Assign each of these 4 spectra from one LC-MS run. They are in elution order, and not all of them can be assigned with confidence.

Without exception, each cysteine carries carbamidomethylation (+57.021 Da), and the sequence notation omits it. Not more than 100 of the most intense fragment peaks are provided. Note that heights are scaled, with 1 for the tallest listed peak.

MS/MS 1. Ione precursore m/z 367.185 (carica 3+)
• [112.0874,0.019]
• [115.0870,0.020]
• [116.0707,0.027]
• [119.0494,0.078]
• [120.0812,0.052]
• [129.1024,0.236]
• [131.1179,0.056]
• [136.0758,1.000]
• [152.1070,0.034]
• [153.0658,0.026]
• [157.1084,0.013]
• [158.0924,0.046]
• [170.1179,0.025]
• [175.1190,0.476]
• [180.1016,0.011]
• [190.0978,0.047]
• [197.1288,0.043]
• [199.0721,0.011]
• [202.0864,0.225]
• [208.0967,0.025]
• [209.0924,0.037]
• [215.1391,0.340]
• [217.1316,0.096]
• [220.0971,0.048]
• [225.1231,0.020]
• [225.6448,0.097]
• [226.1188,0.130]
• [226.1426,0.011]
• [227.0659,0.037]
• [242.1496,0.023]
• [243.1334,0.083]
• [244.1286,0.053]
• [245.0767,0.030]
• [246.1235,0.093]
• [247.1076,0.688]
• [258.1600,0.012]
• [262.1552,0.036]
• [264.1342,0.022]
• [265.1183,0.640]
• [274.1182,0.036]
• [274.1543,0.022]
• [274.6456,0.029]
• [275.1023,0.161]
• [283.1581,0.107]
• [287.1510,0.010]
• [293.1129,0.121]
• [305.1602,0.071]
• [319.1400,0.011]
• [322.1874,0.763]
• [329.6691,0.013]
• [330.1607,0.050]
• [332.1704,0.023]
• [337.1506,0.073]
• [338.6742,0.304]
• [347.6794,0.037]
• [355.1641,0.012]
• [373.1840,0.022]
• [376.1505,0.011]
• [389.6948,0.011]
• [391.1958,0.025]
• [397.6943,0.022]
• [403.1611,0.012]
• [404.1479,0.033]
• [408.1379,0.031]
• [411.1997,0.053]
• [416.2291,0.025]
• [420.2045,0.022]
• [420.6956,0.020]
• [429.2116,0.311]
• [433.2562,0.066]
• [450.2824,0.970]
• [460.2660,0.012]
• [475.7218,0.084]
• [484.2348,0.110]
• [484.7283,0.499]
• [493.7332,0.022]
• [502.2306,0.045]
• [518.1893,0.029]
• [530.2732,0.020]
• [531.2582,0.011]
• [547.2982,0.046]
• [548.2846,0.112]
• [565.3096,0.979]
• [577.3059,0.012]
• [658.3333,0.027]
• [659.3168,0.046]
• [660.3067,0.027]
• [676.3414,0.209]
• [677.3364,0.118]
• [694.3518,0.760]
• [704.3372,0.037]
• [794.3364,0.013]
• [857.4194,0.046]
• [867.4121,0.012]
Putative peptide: LQ[Deamidated]YEDKFR
Probability correct: 99%
Annotated peaks: 112.0874: imm(R-NH3); 120.0812: imm(F); 136.0758: imm(Y); 157.1084: y(1)-H2O; 158.0924: y(1)-NH3; 175.1190: y(1); 215.1391: a(2); 217.1316: y(3)-NH3²⁺; 225.1231: b(2)-H2O; 225.6448: y(3)²⁺; 227.0659: internal ED-H2O; 243.1334: b(2); 244.1286: internal DK; 245.0767: internal ED; 265.1183: internal Q[Deamidated]Y-CO; 274.1543: y(4)-H2O²⁺; 274.6456: y(4)-NH3²⁺; 283.1581: y(4)²⁺; 293.1129: internal Q[Deamidated]Y; 305.1602: y(2)-NH3; 322.1874: y(2); 338.6742: y(5)-H2O²⁺; 347.6794: y(5)²⁺; 391.1958: internal DKF; 408.1379: internal YED; 420.2045: y(6)-H2O²⁺; 420.6956: y(6)-NH3²⁺; 429.2116: y(6)²⁺; 433.2562: y(3)-NH3; 450.2824: y(3); 484.7283: y(7)-H2O²⁺; 493.7332: y(7)²⁺; 547.2982: y(4)-H2O; 548.2846: y(4)-NH3; 565.3096: y(4); 676.3414: y(5)-H2O; 694.3518: y(5); 857.4194: y(6)

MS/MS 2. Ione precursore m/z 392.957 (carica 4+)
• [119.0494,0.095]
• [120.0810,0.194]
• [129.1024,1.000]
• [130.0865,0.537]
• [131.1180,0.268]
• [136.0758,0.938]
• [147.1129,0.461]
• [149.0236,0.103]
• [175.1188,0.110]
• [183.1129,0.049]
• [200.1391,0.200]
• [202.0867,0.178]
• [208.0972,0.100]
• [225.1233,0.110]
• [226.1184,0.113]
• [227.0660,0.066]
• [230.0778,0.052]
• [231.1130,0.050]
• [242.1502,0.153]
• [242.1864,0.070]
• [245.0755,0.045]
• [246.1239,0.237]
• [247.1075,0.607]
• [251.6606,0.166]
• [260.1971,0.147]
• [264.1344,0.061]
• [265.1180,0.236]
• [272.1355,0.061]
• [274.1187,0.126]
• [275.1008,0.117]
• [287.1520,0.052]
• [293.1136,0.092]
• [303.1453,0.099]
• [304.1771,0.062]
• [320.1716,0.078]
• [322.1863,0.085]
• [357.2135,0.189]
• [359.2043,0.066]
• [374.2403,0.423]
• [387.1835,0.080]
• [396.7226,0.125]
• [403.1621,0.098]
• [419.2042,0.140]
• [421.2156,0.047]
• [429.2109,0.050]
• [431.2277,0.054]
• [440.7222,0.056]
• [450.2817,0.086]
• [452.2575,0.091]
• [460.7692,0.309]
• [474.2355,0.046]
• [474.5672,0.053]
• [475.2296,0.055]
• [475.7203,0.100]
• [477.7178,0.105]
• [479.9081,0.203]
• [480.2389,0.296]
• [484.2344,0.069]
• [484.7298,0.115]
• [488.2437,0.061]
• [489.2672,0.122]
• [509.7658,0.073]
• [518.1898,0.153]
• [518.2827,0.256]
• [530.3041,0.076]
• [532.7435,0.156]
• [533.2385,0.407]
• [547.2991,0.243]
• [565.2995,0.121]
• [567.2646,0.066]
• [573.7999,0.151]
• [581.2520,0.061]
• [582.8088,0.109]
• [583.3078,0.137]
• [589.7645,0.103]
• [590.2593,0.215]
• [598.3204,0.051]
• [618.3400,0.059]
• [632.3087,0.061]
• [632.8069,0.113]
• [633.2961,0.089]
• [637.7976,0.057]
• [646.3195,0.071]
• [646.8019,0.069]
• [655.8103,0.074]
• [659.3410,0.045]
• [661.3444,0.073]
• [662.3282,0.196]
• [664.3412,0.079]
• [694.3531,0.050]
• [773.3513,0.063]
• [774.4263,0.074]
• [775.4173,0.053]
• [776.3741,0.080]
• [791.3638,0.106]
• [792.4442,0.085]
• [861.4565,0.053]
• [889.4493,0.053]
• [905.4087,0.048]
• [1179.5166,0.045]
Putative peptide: LQYEDKFRN[Deamidated]NLK
Probability correct: 75%
Other possibilities: LQYEDKFRNN[Deamidated]LK [25%]
Localization is not certain.
Annotated peaks for the leading candidate: 120.0810: imm(F); 129.1024: y(1)-H2O; 130.0865: y(1)-NH3; 136.0758: imm(Y); 147.1129: y(1); 225.1233: b(2)-NH3; 242.1502: b(2); 242.1864: y(2)-H2O; 260.1971: y(2); 357.2135: y(3)-NH3; 374.2403: y(3); 396.7226: y(6)²⁺; 419.2042: internal FRN[Deamidated]; 452.2575: y(7)-NH3²⁺; 460.7692: y(7)²⁺; 489.2672: y(4); 509.7658: y(8)-NH3²⁺; 518.2827: y(8)²⁺; 547.2991: internal DKFR; 573.7999: y(9)-H2O²⁺; 582.8088: y(9)²⁺; 583.3078: y(9)²⁺ iso1; 646.8019: b(10)-NH3²⁺; 664.3412: y(10)²⁺; 775.4173: y(6)-NH3; 792.4442: y(6)

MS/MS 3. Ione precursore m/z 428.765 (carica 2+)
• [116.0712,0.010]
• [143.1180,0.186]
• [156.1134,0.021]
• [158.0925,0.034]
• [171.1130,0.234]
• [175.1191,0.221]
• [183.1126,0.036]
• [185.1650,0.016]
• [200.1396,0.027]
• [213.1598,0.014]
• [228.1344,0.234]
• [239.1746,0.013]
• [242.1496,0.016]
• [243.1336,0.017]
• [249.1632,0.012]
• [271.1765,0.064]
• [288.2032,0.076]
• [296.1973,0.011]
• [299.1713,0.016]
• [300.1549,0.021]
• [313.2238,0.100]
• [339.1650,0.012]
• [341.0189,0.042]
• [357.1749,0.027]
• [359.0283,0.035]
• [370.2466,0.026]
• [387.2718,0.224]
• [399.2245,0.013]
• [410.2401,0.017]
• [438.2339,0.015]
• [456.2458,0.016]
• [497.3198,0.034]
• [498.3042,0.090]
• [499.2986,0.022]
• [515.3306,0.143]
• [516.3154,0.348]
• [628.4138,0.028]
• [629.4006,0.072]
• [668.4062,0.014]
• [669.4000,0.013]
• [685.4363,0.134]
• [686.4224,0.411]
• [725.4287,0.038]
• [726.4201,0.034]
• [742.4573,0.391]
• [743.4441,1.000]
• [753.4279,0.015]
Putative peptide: LGGLQ[Deamidated]VLR
Probability correct: 99%
Annotated peaks: 143.1180: a(2); 158.0925: y(1)-NH3; 171.1130: b(2); 175.1191: y(1); 185.1650: internal VL-CO; 200.1396: a(3); 213.1598: internal VL; 228.1344: b(3); 243.1336: internal LQ[Deamidated]; 271.1765: y(2)-NH3; 288.2032: y(2); 300.1549: internal GLQ[Deamidated]; 357.1749: internal GGLQ[Deamidated]; 370.2466: y(3)-NH3; 387.2718: y(3); 399.2245: internal GLQ[Deamidated]V; 498.3042: y(4)-H2O; 516.3154: y(4); 629.4006: y(5); 669.4000: y(6)-NH3; 686.4224: y(6); 726.4201: y(7)-NH3; 743.4441: y(7)

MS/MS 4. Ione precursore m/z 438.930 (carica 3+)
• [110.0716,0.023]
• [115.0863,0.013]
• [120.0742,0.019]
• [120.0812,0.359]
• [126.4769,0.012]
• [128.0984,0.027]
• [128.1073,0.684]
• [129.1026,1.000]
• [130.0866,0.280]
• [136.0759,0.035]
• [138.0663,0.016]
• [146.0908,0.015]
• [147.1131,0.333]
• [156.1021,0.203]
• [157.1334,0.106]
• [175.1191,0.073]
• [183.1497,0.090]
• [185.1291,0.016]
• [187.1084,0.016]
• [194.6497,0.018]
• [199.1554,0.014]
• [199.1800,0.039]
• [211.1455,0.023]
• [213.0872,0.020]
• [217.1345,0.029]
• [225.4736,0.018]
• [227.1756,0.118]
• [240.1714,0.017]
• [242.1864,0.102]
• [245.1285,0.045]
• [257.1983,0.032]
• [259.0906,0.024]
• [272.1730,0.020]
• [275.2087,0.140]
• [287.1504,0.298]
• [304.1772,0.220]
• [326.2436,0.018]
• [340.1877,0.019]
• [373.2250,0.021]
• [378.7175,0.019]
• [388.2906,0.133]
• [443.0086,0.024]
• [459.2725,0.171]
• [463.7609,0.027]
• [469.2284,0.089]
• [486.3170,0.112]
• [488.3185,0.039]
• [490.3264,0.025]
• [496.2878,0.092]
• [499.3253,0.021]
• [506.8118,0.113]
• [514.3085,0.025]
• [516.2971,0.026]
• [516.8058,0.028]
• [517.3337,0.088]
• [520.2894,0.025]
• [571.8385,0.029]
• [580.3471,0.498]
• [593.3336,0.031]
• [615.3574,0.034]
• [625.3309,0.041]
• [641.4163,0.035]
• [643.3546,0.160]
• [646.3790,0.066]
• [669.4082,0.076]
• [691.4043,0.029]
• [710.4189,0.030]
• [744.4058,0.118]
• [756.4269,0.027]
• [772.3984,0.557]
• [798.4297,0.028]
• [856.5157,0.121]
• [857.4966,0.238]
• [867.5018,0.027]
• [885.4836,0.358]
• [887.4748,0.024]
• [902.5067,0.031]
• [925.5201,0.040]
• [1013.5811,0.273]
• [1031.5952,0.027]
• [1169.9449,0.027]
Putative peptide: [Acetyl]-LFRPIEELKK
Probability correct: 99%
Annotated peaks: 120.0812: imm(F); 128.1073: a(1); 129.1026: y(1)-H2O; 130.0866: y(1)-NH3; 147.1131: y(1); 156.1021: b(1); 194.6497: y(3)²⁺; 257.1983: y(2)-H2O; 275.2087: y(2); 340.1877: internal PIE; 388.2906: y(3); 459.2725: b(3); 469.2284: internal PIEE; 496.2878: internal RPIE; 499.3253: y(4)-H2O; 506.8118: y(8)²⁺; 517.3337: y(4); 571.8385: y(9)-NH3²⁺; 580.3471: y(9)²⁺; 641.4163: a(5); 646.3790: y(5); 669.4082: b(5); 856.5157: y(7)

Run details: The sample was taken from Homo sapiens. Proteolysis: trypsin. Fragmentation | HCD.